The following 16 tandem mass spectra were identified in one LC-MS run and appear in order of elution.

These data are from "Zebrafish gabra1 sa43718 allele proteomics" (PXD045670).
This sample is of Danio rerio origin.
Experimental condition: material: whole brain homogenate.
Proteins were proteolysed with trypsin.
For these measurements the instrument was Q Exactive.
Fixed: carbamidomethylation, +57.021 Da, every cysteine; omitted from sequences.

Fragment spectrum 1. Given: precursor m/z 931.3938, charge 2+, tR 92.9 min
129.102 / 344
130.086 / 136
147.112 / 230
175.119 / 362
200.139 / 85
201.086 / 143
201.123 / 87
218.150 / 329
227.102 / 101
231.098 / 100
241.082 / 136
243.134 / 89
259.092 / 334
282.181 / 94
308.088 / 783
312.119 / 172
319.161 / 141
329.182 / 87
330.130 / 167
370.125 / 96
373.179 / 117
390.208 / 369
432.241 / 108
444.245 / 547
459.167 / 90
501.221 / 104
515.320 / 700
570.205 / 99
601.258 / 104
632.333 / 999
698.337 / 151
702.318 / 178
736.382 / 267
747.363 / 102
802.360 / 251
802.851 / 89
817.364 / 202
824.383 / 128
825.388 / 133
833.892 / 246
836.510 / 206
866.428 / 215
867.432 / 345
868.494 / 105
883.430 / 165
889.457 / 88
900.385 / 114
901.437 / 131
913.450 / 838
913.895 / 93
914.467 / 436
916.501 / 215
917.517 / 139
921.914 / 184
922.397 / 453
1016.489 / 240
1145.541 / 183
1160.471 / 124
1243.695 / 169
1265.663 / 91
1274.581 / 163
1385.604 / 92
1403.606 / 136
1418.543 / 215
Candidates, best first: {"EEAEEEEAKDEEPEAK": "99%"}
What each peak is: y1-18 = 129.10 | y1-17 = 130.09 | y1 = 147.11 | y2-18 = 200.14 | y2-17 = 201.12 | y2 = 218.15 | a2 = 231.10 | b2-18 = 241.08 | b2 = 259.09 | b3-18 = 312.12 | y3-18 = 329.18 | b3 = 330.13 | y4 = 444.25 | b4 = 459.17 | b5-18 = 570.21 | y6 = 702.32 | y14^2 = 802.36 | y7 = 817.36 | p-18^2 = 922.40 | y9 = 1016.49 | y10 = 1145.54 | b10 = 1160.47 | y11 = 1274.58 | y12-18 = 1385.60 | y12 = 1403.61 | b12 = 1418.54

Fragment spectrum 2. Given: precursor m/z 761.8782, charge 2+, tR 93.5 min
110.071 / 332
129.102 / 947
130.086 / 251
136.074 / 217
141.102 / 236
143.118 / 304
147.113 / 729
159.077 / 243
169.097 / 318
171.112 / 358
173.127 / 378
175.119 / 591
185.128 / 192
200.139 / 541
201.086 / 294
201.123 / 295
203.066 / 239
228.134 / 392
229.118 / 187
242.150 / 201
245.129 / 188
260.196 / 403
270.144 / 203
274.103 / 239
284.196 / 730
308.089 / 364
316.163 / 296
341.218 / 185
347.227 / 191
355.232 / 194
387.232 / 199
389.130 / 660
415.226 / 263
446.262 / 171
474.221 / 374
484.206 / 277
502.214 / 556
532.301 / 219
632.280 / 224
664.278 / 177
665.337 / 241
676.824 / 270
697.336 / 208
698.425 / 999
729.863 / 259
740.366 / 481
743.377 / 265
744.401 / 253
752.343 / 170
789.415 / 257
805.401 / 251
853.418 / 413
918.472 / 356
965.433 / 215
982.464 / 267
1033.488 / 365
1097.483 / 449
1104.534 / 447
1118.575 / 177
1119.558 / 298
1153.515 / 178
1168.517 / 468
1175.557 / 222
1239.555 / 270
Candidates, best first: {"GILAADESTGSM[+15.9949]AKR": "99%"}
What each peak is: a2 = 143.12 | b2 = 171.11 | y1 = 175.12 | b3 = 284.20 | b4 = 355.23 | y6 = 665.34 | y13^2 = 676.82 | y8-64 = 789.42 | y8 = 853.42 | y9-17 = 965.43 | y9 = 982.46 | y10-64 = 1033.49 | y10 = 1097.48 | y11 = 1168.52 | y12-64 = 1175.56 | y12 = 1239.56

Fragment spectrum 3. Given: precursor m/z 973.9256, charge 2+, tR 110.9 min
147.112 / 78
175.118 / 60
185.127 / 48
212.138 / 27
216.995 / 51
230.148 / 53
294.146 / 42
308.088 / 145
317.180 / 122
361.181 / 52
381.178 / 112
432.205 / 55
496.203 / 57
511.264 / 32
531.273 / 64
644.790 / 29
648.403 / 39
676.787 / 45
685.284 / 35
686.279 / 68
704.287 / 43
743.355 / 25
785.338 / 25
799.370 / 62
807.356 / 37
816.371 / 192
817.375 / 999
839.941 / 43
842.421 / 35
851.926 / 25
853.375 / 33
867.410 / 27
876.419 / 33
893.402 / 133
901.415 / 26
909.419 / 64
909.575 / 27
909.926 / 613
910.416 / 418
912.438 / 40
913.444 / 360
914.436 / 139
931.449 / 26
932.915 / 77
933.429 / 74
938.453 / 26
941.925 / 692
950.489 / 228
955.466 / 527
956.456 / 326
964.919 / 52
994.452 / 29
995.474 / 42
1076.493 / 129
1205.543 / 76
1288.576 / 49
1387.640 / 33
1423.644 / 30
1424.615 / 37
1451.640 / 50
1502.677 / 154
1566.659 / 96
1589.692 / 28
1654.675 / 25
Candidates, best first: {"LAEQAERYDEM[+15.9949]VDSM[+15.9949]K": "90%"}
What each peak is: y1 = 147.11 | b2 = 185.13 | y2-64 = 230.15 | y2 = 294.15 | y3-64 = 317.18 | y3 = 381.18 | y4-64 = 432.21 | y4 = 496.20 | y5-64 = 531.27 | b11^2 = 676.79 | p-64^2 = 941.93 | p-18^2 = 964.92 | b9 = 1076.49 | b10 = 1205.54 | b11-64 = 1288.58 | b12-64 = 1387.64 | a12 = 1423.64 | b12 = 1451.64 | b13 = 1566.66 | b14-64 = 1589.69

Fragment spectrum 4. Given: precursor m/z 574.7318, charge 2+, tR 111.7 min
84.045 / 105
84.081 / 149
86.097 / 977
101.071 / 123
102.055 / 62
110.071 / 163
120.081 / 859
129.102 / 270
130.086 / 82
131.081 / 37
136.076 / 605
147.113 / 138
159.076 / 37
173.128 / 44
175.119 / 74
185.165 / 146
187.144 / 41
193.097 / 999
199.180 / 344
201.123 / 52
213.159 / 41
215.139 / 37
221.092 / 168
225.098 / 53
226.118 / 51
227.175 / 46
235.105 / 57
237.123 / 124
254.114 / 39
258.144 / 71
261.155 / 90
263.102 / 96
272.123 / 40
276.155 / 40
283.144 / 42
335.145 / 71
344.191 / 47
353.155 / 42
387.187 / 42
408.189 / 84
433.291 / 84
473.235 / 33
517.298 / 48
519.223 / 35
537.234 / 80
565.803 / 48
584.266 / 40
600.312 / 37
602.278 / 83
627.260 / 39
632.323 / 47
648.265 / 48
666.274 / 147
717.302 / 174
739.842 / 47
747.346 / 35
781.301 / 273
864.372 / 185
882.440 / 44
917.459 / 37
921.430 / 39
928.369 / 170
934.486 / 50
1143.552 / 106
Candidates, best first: {"GYFDEEM[+15.9949]NK": "99%"}
What each peak is: imm E-18 = 84.05 | imm K-17 = 84.08 | imm E = 102.06 | imm F = 120.08 | y1-18 = 129.10 | y1-17 = 130.09 | imm Y = 136.08 | y1 = 147.11 | a2 = 193.10 | b2 = 221.09 | int(FD-28) = 235.11 | y2 = 261.16 | int(FD) = 263.10 | y3-64 = 344.19 | y3 = 408.19 | y4-64 = 473.24 | y4-18 = 519.22 | y4 = 537.23 | y5-64 = 602.28 | y5-18 = 648.27 | y5 = 666.27 | y6-64 = 717.30 | y6 = 781.30 | y7-64 = 864.37 | y7 = 928.37
Likely co-fragmented peptide: LIQSHPEAVDDIQEK, 3+, precursor 574.63. Ions: b2 = 227.18 | y2 = 276.16 | y4 = 517.30 | y5 = 632.32 | y6 = 747.35 | y8 = 917.46 | y10 = 1143.55

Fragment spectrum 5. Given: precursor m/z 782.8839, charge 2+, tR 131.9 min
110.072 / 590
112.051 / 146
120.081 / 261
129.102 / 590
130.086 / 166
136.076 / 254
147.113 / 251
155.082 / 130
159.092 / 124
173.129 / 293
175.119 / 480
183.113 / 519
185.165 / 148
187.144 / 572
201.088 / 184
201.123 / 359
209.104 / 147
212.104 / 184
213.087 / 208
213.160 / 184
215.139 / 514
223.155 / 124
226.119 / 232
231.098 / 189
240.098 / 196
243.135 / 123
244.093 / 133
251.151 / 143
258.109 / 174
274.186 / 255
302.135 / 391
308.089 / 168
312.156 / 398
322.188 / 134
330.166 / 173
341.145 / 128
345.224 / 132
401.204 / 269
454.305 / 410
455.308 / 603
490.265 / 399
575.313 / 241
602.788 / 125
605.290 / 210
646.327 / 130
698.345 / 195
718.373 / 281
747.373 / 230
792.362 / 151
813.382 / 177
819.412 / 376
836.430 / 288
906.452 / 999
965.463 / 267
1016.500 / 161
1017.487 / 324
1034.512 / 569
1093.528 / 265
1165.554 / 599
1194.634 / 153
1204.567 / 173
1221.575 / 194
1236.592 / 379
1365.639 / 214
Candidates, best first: {"TLEQQENFTEVAR": "99%"}
What each peak is: imm F = 120.08 | y1 = 175.12 | a2 = 187.14 | b2 = 215.14 | y3 = 345.22 | y5 = 575.31 | y10-17^2 = 602.79 | y7 = 836.43 | y8 = 965.46 | y9 = 1093.53 | y10-17 = 1204.57 | y10 = 1221.58
Likely co-fragmented peptide: VTEAMQSTLDSEVR, 2+, precursor 783.38. Ions: b2 = 201.12 | y2 = 274.19 | b3 = 330.17 | b4 = 401.20 | y4 = 490.27 | y5 = 605.29 | y6 = 718.37 | y8 = 906.45 | y9 = 1034.51 | y10 = 1165.55 | y11 = 1236.59 | y12 = 1365.64

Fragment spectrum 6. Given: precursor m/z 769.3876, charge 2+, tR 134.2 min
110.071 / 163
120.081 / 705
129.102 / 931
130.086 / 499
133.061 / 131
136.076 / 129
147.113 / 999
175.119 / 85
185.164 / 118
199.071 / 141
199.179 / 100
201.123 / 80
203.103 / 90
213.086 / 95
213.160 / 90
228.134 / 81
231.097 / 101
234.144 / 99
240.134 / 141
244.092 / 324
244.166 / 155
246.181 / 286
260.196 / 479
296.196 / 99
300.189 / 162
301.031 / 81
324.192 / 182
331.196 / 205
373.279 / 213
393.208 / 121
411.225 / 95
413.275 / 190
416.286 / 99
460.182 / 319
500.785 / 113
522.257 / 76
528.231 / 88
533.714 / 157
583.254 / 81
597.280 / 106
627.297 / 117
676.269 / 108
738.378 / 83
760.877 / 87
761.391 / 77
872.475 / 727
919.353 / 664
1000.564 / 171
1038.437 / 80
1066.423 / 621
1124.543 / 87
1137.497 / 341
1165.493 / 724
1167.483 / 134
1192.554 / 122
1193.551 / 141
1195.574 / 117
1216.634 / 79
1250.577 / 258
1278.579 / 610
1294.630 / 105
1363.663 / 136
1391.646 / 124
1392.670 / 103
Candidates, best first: {"RTECENEFVLIK": "99%"}
What each peak is: imm F = 120.08 | y1-18 = 129.10 | y1-17 = 130.09 | y1 = 147.11 | int(VL-28) = 185.16 | int(TE-28) = 203.10 | int(TE-18) = 213.09 | int(VL) = 213.16 | int(TE) = 231.10 | int(EN) = 244.09 | y2 = 260.20 | y3 = 373.28 | b7^2 = 460.18 | b8^2 = 533.71 | b9^2 = 583.25 | b5 = 676.27 | p-17^2 = 760.88 | b7 = 919.35 | b8 = 1066.42 | a9 = 1137.50 | b9 = 1165.49 | a10 = 1250.58 | b10 = 1278.58 | y11-18 = 1363.66 | b11 = 1391.65

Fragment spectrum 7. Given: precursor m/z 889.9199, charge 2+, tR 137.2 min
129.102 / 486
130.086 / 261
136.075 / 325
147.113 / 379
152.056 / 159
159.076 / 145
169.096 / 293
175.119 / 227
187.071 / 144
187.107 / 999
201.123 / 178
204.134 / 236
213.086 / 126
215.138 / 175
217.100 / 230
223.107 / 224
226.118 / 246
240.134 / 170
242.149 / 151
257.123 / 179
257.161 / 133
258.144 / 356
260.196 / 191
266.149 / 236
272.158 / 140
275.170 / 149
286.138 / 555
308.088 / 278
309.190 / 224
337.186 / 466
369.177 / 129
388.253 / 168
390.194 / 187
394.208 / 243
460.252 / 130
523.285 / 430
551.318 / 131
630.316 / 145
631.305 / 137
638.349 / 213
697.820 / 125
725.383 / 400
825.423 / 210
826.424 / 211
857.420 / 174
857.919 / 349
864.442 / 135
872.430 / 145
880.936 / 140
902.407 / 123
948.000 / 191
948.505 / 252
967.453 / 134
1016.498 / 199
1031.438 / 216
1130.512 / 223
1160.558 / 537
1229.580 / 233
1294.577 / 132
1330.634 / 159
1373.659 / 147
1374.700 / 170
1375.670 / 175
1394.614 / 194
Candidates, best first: {"VGEVTYVEHLM[+15.9949]DGEGK": "99%"}
What each peak is: a2 = 129.10 | y1-17 = 130.09 | imm Y = 136.08 | y1 = 147.11 | y2-17 = 187.11 | y2 = 204.13 | a3 = 258.14 | b3 = 286.14 | y4 = 390.19 | b6-18 = 631.31 | y12^2 = 697.82 | p-64^2 = 857.92 | y8 = 902.41 | y9 = 1031.44 | y10 = 1130.51 | y11-64 = 1229.58 | y12 = 1394.61
Likely co-fragmented peptide: SALSNM[+15.9949]GSQYSSYLQK, 2+, precursor 890.42. Ions: b2 = 159.08 | b3 = 272.16 | y2 = 275.17 | y3 = 388.25 | y4 = 551.32 | y5 = 638.35 | y6 = 725.38 | y8 = 1016.50 | y10 = 1160.56

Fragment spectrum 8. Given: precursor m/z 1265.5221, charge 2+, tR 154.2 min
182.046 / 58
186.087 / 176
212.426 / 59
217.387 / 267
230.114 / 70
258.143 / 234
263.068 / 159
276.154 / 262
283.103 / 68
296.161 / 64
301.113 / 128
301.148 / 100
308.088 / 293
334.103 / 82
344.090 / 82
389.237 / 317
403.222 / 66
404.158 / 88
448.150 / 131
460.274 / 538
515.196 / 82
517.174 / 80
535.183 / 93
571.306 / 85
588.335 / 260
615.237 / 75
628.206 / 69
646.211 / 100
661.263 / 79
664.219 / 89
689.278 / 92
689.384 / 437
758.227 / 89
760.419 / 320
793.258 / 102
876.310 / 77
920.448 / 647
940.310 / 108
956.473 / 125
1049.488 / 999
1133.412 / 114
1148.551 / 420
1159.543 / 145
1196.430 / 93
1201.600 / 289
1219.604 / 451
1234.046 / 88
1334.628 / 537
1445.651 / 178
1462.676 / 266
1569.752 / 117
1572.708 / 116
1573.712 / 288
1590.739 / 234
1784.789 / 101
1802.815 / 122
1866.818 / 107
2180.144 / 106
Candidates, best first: {"NADM[+15.9949]SEEM[+15.9949]QQDAVECATQALEK": "99%"}
What each peak is: b2 = 186.09 | int(TQ) = 230.11 | y2-18 = 258.14 | int(DM[+15.9949]) = 263.07 | y2 = 276.15 | b3-18 = 283.10 | b3 = 301.11 | int(ATQ) = 301.15 | y3 = 389.24 | int(M[+15.9949]QQ) = 404.16 | b4 = 448.15 | y4 = 460.27 | b5-18 = 517.17 | b5 = 535.18 | y5-17 = 571.31 | y5 = 588.34 | b6-18 = 646.21 | b6 = 664.22 | y6 = 689.38 | y7 = 760.42 | b7 = 793.26 | y8 = 920.45 | b8 = 940.31 | y9 = 1049.49 | y10 = 1148.55 | b10 = 1196.43 | y11-18 = 1201.60 | y11 = 1219.60 | y12 = 1334.63 | y13-17 = 1445.65 | y13 = 1462.68 | y14-18 = 1572.71 | y14-17 = 1573.71 | y14 = 1590.74 | y16-64 = 1802.82 | y16 = 1866.82

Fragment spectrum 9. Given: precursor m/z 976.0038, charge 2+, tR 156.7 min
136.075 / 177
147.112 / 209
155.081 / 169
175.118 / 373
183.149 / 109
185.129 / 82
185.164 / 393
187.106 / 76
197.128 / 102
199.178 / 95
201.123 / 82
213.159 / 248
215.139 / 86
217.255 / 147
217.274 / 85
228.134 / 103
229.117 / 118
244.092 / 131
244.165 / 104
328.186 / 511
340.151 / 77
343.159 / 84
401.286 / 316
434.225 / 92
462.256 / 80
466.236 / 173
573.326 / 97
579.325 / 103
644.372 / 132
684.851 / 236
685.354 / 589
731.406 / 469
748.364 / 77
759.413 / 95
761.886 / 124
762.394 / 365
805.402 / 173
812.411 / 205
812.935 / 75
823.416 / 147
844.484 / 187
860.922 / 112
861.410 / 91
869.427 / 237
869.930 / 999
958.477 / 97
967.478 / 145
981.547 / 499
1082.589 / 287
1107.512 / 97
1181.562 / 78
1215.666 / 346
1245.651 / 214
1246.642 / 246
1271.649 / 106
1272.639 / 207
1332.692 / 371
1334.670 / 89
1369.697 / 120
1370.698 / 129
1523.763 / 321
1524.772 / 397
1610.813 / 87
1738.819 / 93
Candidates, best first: {"IVENYSYTHLSAGDLLR": "99%"}
What each peak is: imm Y = 136.08 | y1 = 175.12 | a2 = 185.16 | int(LS) = 201.12 | b2 = 213.16 | int(VE) = 229.12 | int(EN) = 244.09 | int(VEN) = 343.16 | y3 = 401.29 | y5 = 573.33 | y6 = 644.37 | y7 = 731.41 | y14^2 = 805.40 | y8 = 844.48 | y15-18^2 = 860.92 | y15-17^2 = 861.41 | y15^2 = 869.93 | p-17^2 = 967.48 | y9 = 981.55 | y10 = 1082.59 | b9 = 1107.51 | y11 = 1245.65 | y12 = 1332.69 | y15 = 1738.82

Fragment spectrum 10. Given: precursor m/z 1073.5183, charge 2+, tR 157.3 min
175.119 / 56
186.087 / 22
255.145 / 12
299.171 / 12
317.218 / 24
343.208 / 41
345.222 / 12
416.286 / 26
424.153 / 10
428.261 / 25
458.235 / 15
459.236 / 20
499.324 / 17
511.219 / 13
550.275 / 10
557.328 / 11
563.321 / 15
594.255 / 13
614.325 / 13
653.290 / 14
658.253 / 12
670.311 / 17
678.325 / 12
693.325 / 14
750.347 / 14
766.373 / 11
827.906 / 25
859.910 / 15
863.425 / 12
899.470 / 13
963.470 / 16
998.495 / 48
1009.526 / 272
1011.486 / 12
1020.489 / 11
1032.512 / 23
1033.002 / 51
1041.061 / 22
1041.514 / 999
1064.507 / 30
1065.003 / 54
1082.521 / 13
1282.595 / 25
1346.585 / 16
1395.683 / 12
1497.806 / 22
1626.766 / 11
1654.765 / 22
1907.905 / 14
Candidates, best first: {"ANLENQIAEAEERGEM[+15.9949]AVR": "90%"}
What each peak is: y1 = 175.12 | b2 = 186.09 | b3 = 299.17 | y3 = 345.22 | y4-64 = 428.26 | y6-64 = 614.33 | b6-17 = 653.29 | b6 = 670.31 | y6 = 678.33 | b7-17 = 766.37 | y15-64^2 = 827.91 | y15^2 = 859.91 | y8-64 = 899.47 | y8 = 963.47 | p-64^2 = 1041.51 | p-18^2 = 1064.51 | p-17^2 = 1065.00 | a15 = 1626.77 | b15 = 1654.77 | b18-64 = 1907.91

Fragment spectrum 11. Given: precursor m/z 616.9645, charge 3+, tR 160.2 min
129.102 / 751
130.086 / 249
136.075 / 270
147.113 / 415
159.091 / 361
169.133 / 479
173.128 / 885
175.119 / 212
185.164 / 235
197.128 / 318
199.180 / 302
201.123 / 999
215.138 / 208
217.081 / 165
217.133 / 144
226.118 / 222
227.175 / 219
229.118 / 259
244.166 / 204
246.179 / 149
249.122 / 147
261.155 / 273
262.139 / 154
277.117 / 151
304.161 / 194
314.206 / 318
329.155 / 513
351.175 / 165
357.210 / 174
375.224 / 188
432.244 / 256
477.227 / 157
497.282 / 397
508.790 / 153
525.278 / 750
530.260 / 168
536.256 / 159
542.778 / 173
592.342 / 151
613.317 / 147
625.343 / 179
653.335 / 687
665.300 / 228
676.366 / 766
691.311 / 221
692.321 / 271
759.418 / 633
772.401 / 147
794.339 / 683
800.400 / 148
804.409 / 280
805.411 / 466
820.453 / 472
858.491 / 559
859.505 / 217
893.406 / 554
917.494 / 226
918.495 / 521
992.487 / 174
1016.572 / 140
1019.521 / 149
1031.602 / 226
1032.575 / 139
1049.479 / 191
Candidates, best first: {"RDGPVQFEEDPFGLDK": "99%"}
What each peak is: y1-18 = 129.10 | y1-17 = 130.09 | y1 = 147.11 | y2 = 262.14 | b3 = 329.16 | y3-18 = 357.21 | y3 = 375.22 | y4 = 432.24 | a5 = 497.28 | b5 = 525.28 | int(PFGLD) = 530.26 | a6 = 625.34 | b6 = 653.34 | y6 = 676.37 | b7 = 800.40 | y9 = 1049.48
Likely co-fragmented peptide: NHVNAEEVVVGDLVEVK, 3+, precursor 617.33. Ions: y2 = 246.18 | b3 = 351.18 | b5 = 536.26 | b6 = 665.30 | y7 = 759.42 | b7 = 794.34 | y8 = 858.49 | b8 = 893.41

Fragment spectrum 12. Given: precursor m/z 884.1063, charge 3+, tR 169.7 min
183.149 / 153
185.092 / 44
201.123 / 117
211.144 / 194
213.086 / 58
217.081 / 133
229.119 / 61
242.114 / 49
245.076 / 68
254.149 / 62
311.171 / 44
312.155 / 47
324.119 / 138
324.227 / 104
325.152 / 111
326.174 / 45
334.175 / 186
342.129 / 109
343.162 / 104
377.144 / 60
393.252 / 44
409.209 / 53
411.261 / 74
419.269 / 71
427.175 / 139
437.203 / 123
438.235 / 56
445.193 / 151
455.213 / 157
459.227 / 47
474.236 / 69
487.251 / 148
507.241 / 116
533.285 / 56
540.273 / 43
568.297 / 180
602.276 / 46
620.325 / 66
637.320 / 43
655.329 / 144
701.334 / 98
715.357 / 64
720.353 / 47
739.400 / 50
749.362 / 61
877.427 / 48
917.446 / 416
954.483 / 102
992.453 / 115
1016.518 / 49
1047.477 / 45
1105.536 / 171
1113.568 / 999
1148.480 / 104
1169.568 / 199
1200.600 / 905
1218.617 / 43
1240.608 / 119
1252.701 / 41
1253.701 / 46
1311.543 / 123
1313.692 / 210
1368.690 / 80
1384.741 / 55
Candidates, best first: {"TDIDINAPDVDIKAPELDIDGPEGK": "90%"}
What each peak is: b2 = 217.08 | b3-18 = 312.16 | b4 = 445.19 | y5 = 487.25 | y6 = 602.28 | y7 = 715.36 | y18^2 = 954.48 | b19-17^2 = 1016.52 | y11 = 1169.57 | y12 = 1240.61 | y13 = 1368.69
Likely co-fragmented peptide: EDPLLSPVPASENPFR, 2+, precursor 884.45. Ions: b2 = 245.08 | b3 = 342.13 | b4 = 455.21 | y4 = 533.29 | b5 = 568.30 | b6 = 655.33 | y6 = 749.36 | y8 = 917.45 | y10 = 1113.57 | y11 = 1200.60 | y12 = 1313.69

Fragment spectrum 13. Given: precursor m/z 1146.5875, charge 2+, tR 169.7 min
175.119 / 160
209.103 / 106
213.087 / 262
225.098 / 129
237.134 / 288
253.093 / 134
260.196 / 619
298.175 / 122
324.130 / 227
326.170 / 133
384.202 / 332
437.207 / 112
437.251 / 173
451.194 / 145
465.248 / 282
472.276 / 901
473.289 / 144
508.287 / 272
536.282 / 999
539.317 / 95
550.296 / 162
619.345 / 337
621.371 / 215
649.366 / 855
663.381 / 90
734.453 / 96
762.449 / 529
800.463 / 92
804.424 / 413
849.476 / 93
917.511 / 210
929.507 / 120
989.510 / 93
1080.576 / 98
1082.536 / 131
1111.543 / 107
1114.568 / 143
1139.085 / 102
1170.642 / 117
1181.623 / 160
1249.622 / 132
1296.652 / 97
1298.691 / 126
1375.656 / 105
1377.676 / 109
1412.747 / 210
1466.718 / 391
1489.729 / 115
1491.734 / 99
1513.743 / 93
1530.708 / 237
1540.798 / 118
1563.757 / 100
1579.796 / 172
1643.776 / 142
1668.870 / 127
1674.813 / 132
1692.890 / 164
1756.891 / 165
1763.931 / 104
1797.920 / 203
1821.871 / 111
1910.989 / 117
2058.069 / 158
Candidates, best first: {"LVDHALISM[+15.9949]DTYLGQFPDIK": "99%"}
What each peak is: int(HA) = 209.10 | int(PD) = 213.09 | int(DH-28) = 225.10 | int(DH) = 253.09 | y2 = 260.20 | int(DHA) = 324.13 | int(PDI) = 326.17 | a4 = 437.25 | b4 = 465.25 | y4 = 472.28 | a5 = 508.29 | b5 = 536.28 | y5 = 619.35 | a6 = 621.37 | b6 = 649.37 | a7 = 734.45 | b7 = 762.45 | y7 = 804.42 | b8 = 849.48 | y8 = 917.51 | y9 = 1080.58 | b10 = 1111.54 | y10 = 1181.62 | y11 = 1296.65 | b12 = 1375.66 | y13-64 = 1466.72 | y13 = 1530.71 | y14-64 = 1579.80 | y14 = 1643.78 | y15-64 = 1692.89 | y15 = 1756.89 | y16-64 = 1763.93

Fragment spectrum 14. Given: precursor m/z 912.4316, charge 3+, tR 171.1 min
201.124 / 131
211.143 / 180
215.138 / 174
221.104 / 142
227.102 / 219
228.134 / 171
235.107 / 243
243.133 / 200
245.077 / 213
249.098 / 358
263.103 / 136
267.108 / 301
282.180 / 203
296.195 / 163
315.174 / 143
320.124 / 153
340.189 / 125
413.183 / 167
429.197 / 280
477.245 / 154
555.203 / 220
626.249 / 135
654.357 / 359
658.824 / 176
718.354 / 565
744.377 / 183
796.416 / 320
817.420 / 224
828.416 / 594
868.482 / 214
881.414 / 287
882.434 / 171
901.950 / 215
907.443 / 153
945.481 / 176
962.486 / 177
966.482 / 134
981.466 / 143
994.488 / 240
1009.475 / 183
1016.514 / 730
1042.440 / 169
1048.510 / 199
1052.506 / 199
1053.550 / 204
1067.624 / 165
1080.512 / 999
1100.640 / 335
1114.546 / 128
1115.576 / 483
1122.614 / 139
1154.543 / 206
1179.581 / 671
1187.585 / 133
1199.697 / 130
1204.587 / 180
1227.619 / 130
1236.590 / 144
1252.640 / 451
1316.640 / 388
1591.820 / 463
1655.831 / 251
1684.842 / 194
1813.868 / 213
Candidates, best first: {"ALEDFGDGGAFPEIHVAQYPLEM[+15.9949]GR": "90%"}
What each peak is: int(DFG) = 320.12 | int(PEI) = 340.19 | b4 = 429.20 | int(PEIH) = 477.25 | y6-64 = 654.36 | y11^2 = 658.82 | y6 = 718.35 | y14-64^2 = 796.42 | y7-64 = 817.42 | y14^2 = 828.42 | y7 = 881.41 | y15^2 = 901.95 | y8-64 = 945.48 | y18-64^2 = 962.49 | y18^2 = 994.49 | y8 = 1009.48 | y9-64 = 1016.51 | y9 = 1080.51 | b21^2 = 1114.55 | y10 = 1179.58 | y11-64 = 1252.64 | y11 = 1316.64 | y14-64 = 1591.82 | y14 = 1655.83

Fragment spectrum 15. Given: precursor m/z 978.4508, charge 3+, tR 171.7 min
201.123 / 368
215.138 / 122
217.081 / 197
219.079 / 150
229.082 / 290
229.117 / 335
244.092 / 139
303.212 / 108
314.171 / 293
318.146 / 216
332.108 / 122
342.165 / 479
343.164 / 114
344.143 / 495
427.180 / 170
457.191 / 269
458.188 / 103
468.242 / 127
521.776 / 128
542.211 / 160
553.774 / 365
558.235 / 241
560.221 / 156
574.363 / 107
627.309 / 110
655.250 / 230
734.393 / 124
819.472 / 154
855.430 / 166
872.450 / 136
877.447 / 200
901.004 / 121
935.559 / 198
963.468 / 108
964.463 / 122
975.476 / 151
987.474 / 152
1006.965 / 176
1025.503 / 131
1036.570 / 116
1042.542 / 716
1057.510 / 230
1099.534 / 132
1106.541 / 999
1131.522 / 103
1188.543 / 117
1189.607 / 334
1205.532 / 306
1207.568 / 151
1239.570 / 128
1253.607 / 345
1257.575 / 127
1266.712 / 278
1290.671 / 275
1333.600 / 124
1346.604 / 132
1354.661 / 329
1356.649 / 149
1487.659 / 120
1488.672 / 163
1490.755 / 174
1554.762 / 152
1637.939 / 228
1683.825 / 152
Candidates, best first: {"[+42.0106]-ADLDTDFTSGDAGASLTFPM[+15.9949]QCSALRK": "99%"}
What each peak is: b2 = 229.08 | int(GDA) = 244.09 | y2 = 303.21 | a3 = 314.17 | int(DTD) = 332.11 | b3 = 342.17 | int(DLD) = 344.14 | b4 = 457.19 | y9-64^2 = 521.78 | y9^2 = 553.77 | b5 = 558.24 | y5 = 574.36 | y10^2 = 627.31 | b6-18 = 655.25 | y6 = 734.39 | y16^2 = 877.45 | y18^2 = 963.47 | y19^2 = 1006.97 | y20-64^2 = 1025.50 | y9-64 = 1042.54 | y20^2 = 1057.51 | y9 = 1106.54 | y22^2 = 1188.54 | y10-64 = 1189.61 | y10 = 1253.61 | y11 = 1354.66 | y13 = 1554.76

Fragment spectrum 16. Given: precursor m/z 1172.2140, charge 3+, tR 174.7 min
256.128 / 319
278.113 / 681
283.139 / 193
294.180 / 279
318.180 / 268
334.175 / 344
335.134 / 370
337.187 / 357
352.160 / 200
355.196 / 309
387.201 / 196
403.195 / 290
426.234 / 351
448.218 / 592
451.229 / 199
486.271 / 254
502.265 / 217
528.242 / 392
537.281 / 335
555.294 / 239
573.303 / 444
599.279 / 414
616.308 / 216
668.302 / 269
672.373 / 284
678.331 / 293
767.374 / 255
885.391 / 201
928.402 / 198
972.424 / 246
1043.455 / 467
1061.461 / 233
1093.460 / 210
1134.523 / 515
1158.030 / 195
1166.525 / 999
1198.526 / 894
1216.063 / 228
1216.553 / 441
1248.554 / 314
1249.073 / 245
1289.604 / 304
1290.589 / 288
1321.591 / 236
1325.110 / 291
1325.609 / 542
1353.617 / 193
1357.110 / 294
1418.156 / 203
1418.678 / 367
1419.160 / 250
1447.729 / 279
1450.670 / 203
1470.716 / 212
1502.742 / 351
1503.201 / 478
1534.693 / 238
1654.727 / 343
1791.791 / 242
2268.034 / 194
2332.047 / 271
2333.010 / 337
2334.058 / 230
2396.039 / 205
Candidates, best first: {"IGYNPASVAFVPISGWHGDNM[+15.9949]LEASSNM[+15.9949]GWFK": "90%"}
What each peak is: int(PAS) = 256.13 | int(NPA) = 283.14 | y2 = 294.18 | int(VAF) = 318.18 | b3 = 334.18 | int(GYN) = 335.13 | int(PASV) = 355.20 | int(PASVA) = 426.23 | b4 = 448.22 | b5-17 = 528.24 | y4 = 537.28 | int(PASVAF) = 573.30 | b6-17 = 599.28 | b6 = 616.31 | int(PISGWH) = 678.33 | y7 = 885.39 | y8 = 972.42 | y9 = 1043.46 | y19-64^2 = 1061.46 | y19^2 = 1093.46 | p-17^3 = 1166.53 | y21^2 = 1198.53 | y23^2 = 1321.59 | y24-64^2 = 1325.11 | y24-64^2 13C = 1325.61 | y24^2 = 1357.11 | y21-64 = 2332.05 | y21 = 2396.04